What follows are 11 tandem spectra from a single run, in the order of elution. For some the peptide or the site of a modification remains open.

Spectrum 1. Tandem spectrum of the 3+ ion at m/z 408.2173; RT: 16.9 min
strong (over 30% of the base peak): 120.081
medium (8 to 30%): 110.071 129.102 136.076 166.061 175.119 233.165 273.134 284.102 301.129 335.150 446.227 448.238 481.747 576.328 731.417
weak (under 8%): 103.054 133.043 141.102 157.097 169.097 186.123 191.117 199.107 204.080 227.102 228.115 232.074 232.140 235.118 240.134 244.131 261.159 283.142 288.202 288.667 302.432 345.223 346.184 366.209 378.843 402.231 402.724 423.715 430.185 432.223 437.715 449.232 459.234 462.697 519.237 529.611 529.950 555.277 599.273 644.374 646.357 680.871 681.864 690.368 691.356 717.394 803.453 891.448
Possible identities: {"LFAC[Carbamidomethyl]SNK[Carbamidomethyl]IGR": 0.75}
Peak labels: immonium F (120.081) | immonium C(cam) (133.043) | y1+ (175.119) | y2+ (232.140) | a2+ (233.165) | b2+ (261.159) | y3+ (345.223) | y6++ (366.209) | y7-NH3++ (437.715) | y7++ (446.227) | y8++ (481.747) | y9++ (555.277) | y5+ (644.374) | y6+ (731.417) | y7+ (891.448)

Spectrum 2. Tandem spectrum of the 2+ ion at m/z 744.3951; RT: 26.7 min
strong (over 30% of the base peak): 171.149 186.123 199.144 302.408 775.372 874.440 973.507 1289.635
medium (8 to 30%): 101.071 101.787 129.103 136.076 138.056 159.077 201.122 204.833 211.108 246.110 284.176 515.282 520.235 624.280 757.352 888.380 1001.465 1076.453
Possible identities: {"VVTSQVVNTANEAR": 0.90}
Intensity explained: 51%
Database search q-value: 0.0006
Peak labels: immonium Q (101.071) | a2+ (171.149) | b2+ (199.144) | internal-VT (201.122) | b5+ (515.282) | y7-H2O+ (757.352) | y7+ (775.372) | y8+ (874.440) | y9+ (973.507) | y12+ (1289.635)

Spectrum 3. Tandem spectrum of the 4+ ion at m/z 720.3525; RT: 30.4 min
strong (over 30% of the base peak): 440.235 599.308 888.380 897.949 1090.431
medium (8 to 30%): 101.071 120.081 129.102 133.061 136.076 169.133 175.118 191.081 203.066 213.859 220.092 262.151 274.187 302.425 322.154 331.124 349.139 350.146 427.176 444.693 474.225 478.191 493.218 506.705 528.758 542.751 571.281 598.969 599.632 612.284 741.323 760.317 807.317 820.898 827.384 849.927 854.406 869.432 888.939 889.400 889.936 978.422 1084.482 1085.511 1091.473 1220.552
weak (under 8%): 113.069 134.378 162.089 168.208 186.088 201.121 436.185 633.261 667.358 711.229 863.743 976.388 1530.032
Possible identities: {"SGQSEDRQPVPGQQMTLK[Carbamidomethyl]IEGDHGAR": 0.35}
Peak labels: immonium Q (101.071) | y1+ (175.118) | b8-NH3++ (436.185) | y4+ (440.235) | b8++ (444.693) | b9++ (493.218) | b10++ (542.751) | y16+++ (598.969) | y16+++ iso1 (599.308) | y6+ (612.284) | y7+ (741.323) | b7+ (760.317) | y14++ (820.898) | y8+ (854.406) | y23+++ (869.432) | b8+ (888.380) | y16-H2O++ (888.939) | y16++ (897.949) | b10+ (1084.482) | b12-H2O+ (1220.552)

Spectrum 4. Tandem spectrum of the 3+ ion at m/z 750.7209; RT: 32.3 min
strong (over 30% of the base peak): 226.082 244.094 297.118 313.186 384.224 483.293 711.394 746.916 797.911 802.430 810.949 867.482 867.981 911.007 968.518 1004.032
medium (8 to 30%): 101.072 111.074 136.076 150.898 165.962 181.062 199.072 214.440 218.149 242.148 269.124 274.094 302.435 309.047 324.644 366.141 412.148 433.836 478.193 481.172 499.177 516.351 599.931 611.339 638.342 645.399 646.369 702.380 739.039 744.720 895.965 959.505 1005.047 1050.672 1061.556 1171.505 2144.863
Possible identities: {"ENADSLQASLRPHADELK[Carbamidomethyl]AK": 0.70}
Peak labels: immonium Q (101.072) | y2+ (218.149) | b2-H2O+ (226.082) | internal-LQ (242.148) | b2+ (244.094) | b3-H2O+ (297.118) | internal-LQA (313.186) | b4-H2O+ (412.148) | b5-H2O+ (499.177) | y4+ (516.351) | y10++ (611.339) | y5+ (645.399) | y12-H2O++ (702.380) | y12++ (711.394) | prec-H2O+++ (744.720) | y13++ (746.916) | y14-NH3++ (802.430) | y14++ (810.949) | y15++ (867.482) | y15++ iso1 (867.981) | y16++ (911.007) | y17-H2O++ (959.505) | y8+ (968.518) | y18++ (1004.032)

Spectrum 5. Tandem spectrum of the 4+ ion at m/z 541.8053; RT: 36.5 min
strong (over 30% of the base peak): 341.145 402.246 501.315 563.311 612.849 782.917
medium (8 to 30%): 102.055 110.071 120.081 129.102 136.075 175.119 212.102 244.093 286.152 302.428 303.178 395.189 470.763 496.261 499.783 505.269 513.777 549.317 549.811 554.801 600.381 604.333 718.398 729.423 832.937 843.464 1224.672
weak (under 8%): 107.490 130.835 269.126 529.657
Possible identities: {"KGGVASGFK[Carbamidomethyl]HVVPNEVVVQR": 0.35, "KGGVASGFKH[Carbamidomethyl]VVPNEVVVQR": 0.25}
Same sequence; the site is what is uncertain.
Peak labels, assuming the first: immonium E (102.055) | immonium H (110.071) | immonium F (120.081) | y1+ (175.119) | internal-PN (212.102) | internal-NE (244.093) | y2-NH3+ (286.152) | y2+ (303.178) | internal-PNE (341.145) | y3+ (402.246) | y8++ (470.763) | y4+ (501.315) | b10-NH3++ (505.269) | b10++ (513.777) | b11-NH3++ (554.801) | b11++ (563.311) | y5+ (600.381) | b12-NH3++ (604.333) | b12++ (612.849) | b14++ (718.398) | y6+ (729.423) | b15++ (782.917) | y7+ (843.464) | b12+ (1224.672)

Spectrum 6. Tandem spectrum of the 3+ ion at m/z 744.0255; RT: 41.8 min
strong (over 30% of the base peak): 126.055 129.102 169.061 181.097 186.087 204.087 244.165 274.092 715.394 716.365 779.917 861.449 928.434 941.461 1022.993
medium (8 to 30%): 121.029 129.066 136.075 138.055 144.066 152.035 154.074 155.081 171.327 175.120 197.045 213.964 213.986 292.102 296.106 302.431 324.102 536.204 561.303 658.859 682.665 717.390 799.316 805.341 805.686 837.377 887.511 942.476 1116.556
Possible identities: {"GQYC[Carbamidomethyl]YELDEK[Carbamidomethyl]AVRPGYPK": 0.60, "GQYC[Carbamidomethyl]YELDE[Carbamidomethyl]KAVRPGYPK": 0.05, "GQYC[Carbamidomethyl]YELD[Carbamidomethyl]EKAVRPGYPK": 0.05}
Same sequence; the site is what is uncertain.
Peak labels, assuming the first: y1-H2O+ (129.102) | immonium Y (136.075) | internal-PG (155.081) | b2-NH3+ (169.061) | b2+ (186.087) | y2+ (244.165) | internal-YC[Carbamidomethyl]-CO (296.106) | internal-YC[Carbamidomethyl] (324.102) | y5+ (561.303) | y12++ (715.394) | y13++ (779.917) | y14++ (861.449) | y8+ (887.511) | y15++ (941.461) | y16++ (1022.993)

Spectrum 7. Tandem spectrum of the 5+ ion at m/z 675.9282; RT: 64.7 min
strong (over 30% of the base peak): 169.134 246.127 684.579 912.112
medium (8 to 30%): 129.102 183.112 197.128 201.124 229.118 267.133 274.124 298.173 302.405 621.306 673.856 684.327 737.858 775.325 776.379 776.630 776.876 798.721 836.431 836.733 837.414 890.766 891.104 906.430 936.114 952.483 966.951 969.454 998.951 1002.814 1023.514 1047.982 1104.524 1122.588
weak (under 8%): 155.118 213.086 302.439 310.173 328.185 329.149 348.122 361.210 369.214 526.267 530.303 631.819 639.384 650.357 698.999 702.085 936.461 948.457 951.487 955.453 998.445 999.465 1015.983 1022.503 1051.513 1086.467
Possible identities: {"C[Carbamidomethyl]LPVTAPEN[Deamidated]GKIVSSAM[Oxidation]EPDREYHFGQAVR": 0.75}
Peak labels: a2+ (246.127) | b2+ (274.124) | internal-PVT (298.173) | internal-AM[Oxidation]E (348.122) | internal-PVTA (369.214) | y5+ (530.303) | y28^5 (621.306) | y10++ (631.819) | y18+++ (698.999) | y12++ (737.858) | y22+++ (836.733) | y24+++ (912.112) | y26+++ (969.454) | y17++ (998.445) | y17++ iso1 (998.951) | y18-CH4SO++ (1015.983) | y18++ (1047.982) | y19++ (1104.524)

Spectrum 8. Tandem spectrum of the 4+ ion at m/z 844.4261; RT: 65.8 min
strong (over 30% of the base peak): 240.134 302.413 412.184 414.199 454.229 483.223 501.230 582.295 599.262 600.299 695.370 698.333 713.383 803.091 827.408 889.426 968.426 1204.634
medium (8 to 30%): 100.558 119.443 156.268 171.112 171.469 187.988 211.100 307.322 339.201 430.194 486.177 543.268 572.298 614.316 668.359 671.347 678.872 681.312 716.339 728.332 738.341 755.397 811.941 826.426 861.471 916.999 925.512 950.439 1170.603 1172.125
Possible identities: {"VHVSEEGTEPEAM[Oxidation]LQVLGPK[Carbamidomethyl]PALPAGTEDTAK": 0.35}
Peak labels: internal-LPAG (339.201) | b6+ (681.312) | b7+ (738.341) | y15++ (755.397) | y23+++ (803.091) | y16++ (811.941) | y17++ (861.471) | y9+ (889.426) | y18-NH3++ (916.999) | y18++ (925.512) | b9+ (968.426) | y12+ (1170.603)

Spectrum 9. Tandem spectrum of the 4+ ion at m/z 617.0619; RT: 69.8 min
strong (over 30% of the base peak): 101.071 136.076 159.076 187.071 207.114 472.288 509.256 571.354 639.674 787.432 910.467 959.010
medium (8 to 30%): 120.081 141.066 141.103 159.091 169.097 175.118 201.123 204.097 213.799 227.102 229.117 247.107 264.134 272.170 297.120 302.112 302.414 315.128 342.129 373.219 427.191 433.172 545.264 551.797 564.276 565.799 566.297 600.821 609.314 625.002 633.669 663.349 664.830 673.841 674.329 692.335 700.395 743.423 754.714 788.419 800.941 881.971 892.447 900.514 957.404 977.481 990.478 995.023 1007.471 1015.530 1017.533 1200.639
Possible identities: {"DAQYAPGYDKVK[Glutaryl]DISEVVTPR": 0.60, "DAQYAPGYDK[Glutaryl]VKDISEVVTPR": 0.20}
Same sequence; the site is what is uncertain.
Peak labels, assuming the first: immonium Q (101.071) | immonium Y (136.076) | internal-AP-CO (141.103) | a2+ (159.076) | internal-AP (169.097) | y1+ (175.118) | b2+ (187.071) | internal-IS (201.123) | internal-DI (229.117) | y2+ (272.170) | b3-H2O+ (297.120) | b3+ (315.128) | y3+ (373.219) | internal-PGYD (433.172) | y4+ (472.288) | y5+ (571.354) | y16+++ (639.674) | y17+++ (663.349) | y6+ (700.395) | y7+ (787.432) | y14++ (881.971) | y8+ (900.514) | y15++ (910.467) | y16++ (959.010) | y9+ (1015.530)

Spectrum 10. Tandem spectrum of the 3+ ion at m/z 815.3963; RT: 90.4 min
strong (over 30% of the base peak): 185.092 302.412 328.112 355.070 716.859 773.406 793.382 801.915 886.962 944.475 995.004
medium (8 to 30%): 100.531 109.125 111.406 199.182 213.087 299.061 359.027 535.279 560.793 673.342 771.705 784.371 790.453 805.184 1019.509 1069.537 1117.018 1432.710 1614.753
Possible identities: {"DPDQTDGLGLSYLSSH[Carbamidomethyl]IANVER": 0.30}
Peak labels: a2+ (185.092) | b2+ (213.087) | b3+ (328.112) | y9++ (535.279) | y11++ (673.342) | y12++ (716.859) | y13++ (773.406) | y14++ (801.915) | y16++ (886.962) | y17++ (944.475) | y18++ (995.004) | y9+ (1069.537) | y12+ (1432.710)

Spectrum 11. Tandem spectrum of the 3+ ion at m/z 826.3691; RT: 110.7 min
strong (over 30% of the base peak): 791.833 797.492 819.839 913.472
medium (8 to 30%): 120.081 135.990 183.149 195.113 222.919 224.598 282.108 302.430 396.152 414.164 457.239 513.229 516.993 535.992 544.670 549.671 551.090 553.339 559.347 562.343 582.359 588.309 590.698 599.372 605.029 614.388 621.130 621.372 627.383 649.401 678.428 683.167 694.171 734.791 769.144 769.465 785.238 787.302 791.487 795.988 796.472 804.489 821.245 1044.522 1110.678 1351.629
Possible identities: {"TN[Ammonia-loss]TNVNC[Carbamidomethyl]PIEC[Carbamidomethyl]FMPLDVQADR": 0.35}
Peak labels: immonium F (120.081) | b3-H2O+ (282.108) | b4-H2O+ (396.152) | b4+ (414.164) | y8++ (457.239) | b5+ (513.229) | y5+ (588.309) | b7+ (787.302) | y8+ (913.472) | y9+ (1044.522)

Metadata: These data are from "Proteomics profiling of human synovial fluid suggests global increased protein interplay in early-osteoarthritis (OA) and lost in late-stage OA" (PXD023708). The sample was prepared from Homo sapiens. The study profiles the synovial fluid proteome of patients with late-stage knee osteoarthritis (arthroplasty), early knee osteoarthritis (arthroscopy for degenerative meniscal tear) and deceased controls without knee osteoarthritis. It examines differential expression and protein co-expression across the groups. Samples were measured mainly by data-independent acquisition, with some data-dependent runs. Sample details: material: synovial fluid; clinical group: knee osteoarthritis. The digesting enzyme was trypsin. Setup: Q Exactive HF-X, HCD.